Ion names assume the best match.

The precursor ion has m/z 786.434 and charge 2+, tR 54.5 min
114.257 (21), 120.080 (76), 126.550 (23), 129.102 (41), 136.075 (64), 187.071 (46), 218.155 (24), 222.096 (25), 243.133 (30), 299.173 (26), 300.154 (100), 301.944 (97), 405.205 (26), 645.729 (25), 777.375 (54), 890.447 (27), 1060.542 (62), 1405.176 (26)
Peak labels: 405.205: y4 | 777.375: y8 | 890.447: y9 +L | 1060.542: y11 +GI | 187.071: b2 +GE | 300.154: b3 +L | 129.102: y1-H2O
Best match: GELLVGILGSLDSGNK 0.90
Molecular formula: C68H118N18O24 | Neutral mass: 1570.853 Da | Order taken from the database: G1-E2, L4-V5, G6-I7, G9-D12, S13-K16

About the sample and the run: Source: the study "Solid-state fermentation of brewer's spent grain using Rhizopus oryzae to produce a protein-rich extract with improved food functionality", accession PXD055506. The study covers Hordeum vulgare and Rhizopus arrhizus. Conditions of this sample: treatment: solid-state fermentation with Rhizopus oryzae. The digestion used trypsin. Fragmentation: HCD; instrument: Q Exactive HF.